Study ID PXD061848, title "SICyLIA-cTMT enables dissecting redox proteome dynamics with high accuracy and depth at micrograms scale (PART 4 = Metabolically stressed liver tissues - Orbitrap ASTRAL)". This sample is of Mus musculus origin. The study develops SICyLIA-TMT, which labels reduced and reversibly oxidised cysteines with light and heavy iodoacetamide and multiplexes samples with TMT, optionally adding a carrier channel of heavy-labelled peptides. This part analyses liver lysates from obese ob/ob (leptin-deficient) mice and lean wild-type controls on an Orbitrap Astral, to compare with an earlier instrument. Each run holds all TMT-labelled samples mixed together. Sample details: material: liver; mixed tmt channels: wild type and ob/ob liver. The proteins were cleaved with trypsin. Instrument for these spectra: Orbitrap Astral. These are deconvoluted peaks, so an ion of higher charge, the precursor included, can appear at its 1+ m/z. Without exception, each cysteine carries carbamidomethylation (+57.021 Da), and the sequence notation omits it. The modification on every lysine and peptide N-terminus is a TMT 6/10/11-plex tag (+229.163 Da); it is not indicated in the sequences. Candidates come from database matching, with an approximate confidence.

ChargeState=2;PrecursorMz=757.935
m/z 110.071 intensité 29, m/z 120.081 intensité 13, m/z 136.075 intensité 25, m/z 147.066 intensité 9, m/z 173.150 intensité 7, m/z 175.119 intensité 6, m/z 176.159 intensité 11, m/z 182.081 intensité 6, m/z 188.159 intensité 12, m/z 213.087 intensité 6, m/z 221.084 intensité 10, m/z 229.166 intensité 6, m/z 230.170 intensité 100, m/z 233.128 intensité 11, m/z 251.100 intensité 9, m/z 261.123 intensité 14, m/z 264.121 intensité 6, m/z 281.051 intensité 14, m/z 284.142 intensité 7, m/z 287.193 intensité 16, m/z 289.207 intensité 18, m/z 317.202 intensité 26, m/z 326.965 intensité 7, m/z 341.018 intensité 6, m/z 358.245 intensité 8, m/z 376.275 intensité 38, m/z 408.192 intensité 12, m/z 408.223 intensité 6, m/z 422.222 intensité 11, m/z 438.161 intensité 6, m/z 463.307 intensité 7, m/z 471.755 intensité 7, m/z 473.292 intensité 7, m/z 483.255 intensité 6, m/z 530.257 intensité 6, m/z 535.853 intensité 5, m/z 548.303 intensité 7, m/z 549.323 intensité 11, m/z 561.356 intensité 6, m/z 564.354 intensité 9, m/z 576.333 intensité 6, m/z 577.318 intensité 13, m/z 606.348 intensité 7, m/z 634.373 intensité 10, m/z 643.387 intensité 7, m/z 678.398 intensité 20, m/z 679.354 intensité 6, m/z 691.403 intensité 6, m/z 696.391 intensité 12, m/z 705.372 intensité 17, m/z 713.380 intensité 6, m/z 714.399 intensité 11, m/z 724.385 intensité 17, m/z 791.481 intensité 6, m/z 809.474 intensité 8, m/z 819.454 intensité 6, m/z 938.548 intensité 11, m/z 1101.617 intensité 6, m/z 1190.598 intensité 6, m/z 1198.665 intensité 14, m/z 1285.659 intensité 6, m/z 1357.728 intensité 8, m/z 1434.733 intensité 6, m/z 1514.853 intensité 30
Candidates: {"SPYFINTSK": 0.99}
Calculated monoisotopic mass: 1513.8546 Da
Cleavages seen: 8 of 8
Protein: 60 kDa heat shock protein, mitochondrial (Hspd1, P63038)
Protein's organism: Mus musculus
Order not shown by the fragments: none
Annotation:
120.081  imm F
136.075  imm Y
230.170  whole tag
289.207  a(1)
317.202  b(1)
376.275  y(1)
408.192  internal-PYF
463.307  y(2)
549.323  a(3)
564.354  y(3)
577.318  b(3)
678.398  y(4)
696.391  a(4)
724.385  b(4)
791.481  y(5)
819.454  b(5)-H2O
938.548  y(6)
1101.617  y(7)
1198.665  y(8)
1514.853  parent